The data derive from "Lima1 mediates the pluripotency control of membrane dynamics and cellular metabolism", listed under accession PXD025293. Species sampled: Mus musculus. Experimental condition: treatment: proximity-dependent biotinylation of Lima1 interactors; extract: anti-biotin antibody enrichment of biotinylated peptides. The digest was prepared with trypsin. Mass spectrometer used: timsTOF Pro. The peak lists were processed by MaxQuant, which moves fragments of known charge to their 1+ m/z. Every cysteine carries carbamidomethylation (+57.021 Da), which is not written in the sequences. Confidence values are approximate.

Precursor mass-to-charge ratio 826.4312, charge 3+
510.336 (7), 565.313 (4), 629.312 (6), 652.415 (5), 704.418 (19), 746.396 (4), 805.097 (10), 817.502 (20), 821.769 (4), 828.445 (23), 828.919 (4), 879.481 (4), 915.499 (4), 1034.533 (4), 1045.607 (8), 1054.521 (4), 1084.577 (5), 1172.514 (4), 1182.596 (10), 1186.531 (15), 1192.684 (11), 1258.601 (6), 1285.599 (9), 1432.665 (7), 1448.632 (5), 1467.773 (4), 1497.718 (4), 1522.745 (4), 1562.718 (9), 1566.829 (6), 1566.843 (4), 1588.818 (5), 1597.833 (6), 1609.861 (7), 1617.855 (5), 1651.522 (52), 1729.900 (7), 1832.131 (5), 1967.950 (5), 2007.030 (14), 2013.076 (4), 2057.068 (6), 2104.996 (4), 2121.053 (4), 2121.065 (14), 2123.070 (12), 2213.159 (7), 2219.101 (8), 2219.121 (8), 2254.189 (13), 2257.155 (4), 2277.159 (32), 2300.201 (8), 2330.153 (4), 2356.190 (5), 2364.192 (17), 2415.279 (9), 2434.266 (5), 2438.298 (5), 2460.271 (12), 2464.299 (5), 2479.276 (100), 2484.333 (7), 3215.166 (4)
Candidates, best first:
#1 ISGVNGTHICM[Oxidation]VFEVLGHHLLK - confident, 99%
PTMs: oxidation on M11; Calculated mass: 2476.2719 Da; Mass error: -0.1 ppm; Share of listed intensity explained: 36%; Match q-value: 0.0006; Species: Mus musculus; Measured neutral mass: 2476.272 Da; Order taken from the database: G3-V4, G6-M11, E14-V15, G17-H18, L20-K22
What each peak is:
* 510.336 = y4
* 704.418 = y6
* 805.097 = prec-CH4SO 3+
* 817.502 = y7
* 1045.607 = y9
* 1182.596 = y21 2+
* 1186.531 = b11
* 1192.684 = y10
* 1285.599 = b12
* 1432.665 = b13
* 1497.718 = b14-CH4SO
* 1967.950 = b18
* 2007.030 = y17
* 2057.068 = y18-CH4SO
* 2104.996 = b19
* 2121.065 = y18
* 2213.159 = y20-CH4SO
* 2277.159 = y20
* 2300.201 = y21-CH4SO
* 2364.192 = y21